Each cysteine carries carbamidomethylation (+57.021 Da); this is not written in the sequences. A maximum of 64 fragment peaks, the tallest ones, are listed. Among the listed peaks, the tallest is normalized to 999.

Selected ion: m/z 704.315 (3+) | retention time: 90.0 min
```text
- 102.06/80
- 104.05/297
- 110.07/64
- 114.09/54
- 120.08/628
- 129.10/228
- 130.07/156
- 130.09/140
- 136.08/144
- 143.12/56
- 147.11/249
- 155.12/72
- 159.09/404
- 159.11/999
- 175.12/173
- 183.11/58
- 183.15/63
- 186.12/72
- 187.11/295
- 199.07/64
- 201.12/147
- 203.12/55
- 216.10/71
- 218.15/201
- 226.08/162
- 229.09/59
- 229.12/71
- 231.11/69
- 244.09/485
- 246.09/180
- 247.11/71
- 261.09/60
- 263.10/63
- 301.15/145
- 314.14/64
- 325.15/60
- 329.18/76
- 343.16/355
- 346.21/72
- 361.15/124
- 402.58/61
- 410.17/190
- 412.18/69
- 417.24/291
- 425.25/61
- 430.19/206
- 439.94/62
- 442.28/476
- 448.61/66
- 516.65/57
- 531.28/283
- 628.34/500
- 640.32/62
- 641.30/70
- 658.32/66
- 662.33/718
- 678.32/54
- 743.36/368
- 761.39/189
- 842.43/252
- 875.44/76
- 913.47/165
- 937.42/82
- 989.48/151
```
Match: SVNEVMEWM(+15.99)NNVMNAQAK
Assignment confidence: low, 60%
Also possible: SVNEVM(+15.99)EWMNNVMNAQAK, very low, 35%
Same sequence; the site is what is uncertain.
Taxon: Homo sapiens
Fragment assignments for the leading candidate:
immonium E: 102.06
immonium M: 104.05
y1-H2O: 129.10
y1-NH3: 130.09
y1: 147.11
immonium W: 159.09
a2: 159.11
b2: 187.11
y2-NH3: 201.12
VM-CO internal: 203.12
NE-CO internal: 216.10
y2: 218.15
NE-H2O internal: 226.08
NN internal: 229.09
EV internal: 229.12
VM internal: 231.11
NE internal: 244.09
MN internal: 246.09
ME internal: 261.09
b3: 301.15
NAQ internal: 314.14
VNE-H2O internal: 325.15
y3-NH3: 329.18
VNE internal: 343.16
y3: 346.21
b4-H2O: 412.18
y4: 417.24
b4: 430.19
y5: 531.28
y6: 662.33
y7: 761.39
y8: 875.44
y9: 989.48

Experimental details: Derived from Homo sapiens. Sample details: strain: SW480; material: colon carcinoma cells; treatment: KP1537; extract: cytoplasmic fraction; method: shotgun LC-MS/MS, Q Exactive. Enzymatic digestion was performed using trypsin. For these spectra the fragmentation method was HCD.